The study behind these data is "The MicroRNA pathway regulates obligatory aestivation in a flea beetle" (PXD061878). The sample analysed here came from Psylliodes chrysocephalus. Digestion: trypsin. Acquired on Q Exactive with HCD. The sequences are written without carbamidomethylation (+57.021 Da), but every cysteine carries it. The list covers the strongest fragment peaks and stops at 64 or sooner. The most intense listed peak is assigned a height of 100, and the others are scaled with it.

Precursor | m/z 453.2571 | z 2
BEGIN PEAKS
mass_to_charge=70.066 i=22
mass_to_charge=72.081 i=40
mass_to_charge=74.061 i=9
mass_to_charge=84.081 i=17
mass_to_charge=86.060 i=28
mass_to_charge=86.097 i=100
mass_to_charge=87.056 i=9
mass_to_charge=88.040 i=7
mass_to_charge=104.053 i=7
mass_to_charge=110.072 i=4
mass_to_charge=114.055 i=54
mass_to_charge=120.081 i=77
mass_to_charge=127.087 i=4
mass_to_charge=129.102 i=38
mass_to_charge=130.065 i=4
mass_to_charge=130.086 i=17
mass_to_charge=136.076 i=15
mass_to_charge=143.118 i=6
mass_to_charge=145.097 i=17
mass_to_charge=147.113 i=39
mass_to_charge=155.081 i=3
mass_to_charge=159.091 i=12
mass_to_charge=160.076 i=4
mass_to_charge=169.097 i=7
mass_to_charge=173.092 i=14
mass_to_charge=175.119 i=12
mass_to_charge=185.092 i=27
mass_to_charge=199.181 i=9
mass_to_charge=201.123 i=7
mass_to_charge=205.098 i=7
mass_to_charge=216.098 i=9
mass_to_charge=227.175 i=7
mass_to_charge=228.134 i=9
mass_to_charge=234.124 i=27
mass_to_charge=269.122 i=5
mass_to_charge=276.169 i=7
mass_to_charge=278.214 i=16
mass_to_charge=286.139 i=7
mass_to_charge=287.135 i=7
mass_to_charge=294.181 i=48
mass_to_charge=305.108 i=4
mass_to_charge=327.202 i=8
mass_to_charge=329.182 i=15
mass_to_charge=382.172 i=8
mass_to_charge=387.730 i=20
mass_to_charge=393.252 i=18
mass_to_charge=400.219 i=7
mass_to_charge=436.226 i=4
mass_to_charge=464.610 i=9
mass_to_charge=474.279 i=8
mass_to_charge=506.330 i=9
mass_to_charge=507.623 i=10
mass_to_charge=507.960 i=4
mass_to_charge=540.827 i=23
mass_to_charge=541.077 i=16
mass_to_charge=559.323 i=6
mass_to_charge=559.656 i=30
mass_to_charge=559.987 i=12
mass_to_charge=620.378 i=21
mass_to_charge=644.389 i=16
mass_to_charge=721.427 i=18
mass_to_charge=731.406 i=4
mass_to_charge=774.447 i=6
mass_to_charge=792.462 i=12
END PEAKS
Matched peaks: [(72.081, "imm(V)"), (74.061, "imm(T)"), (84.081, "imm(K-NH3)"), (86.060, "a1"), (86.097, "imm(L/I)"), (87.056, "imm(N)"), (114.055, "b1"), (120.081, "imm(F)"), (129.102, "y1-H2O"), (130.086, "y1-NH3"), (145.097, "int. AT-CO"), (147.113, "y1"), (155.081, "int. AT-H2O"), (173.092, "int. AT"), (185.092, "b2"), (216.098, "int. TN"), (228.134, "int. NL"), (269.122, "int. ATN-H2O"), (276.169, "y2-H2O"), (286.139, "b3"), (287.135, "int. ATN"), (294.181, "y2"), (327.202, "int. NLV"), (329.182, "int. TNL"), (382.172, "b4-H2O"), (387.730, "y7-H2O²⁺"), (393.252, "y3"), (400.219, "int. ATNL"), (506.330, "y4"), (620.378, "y5"), (721.427, "y6"), (774.447, "y7-H2O"), (792.462, "y7")]
Peptide matches:
1) (+42.01)-AATNLVFK (99%)
Modified residues: acetylation on the N-terminus
Calculated mass: 904.5018 Da
Error: -2.4 ppm
Explained intensity: 69%
From protein: Optineurin (PSYICH_LOCUS9720, A0A9P0CX90)
Species: Psylliodes chrysocephalus
Observed mass: 904.500 Da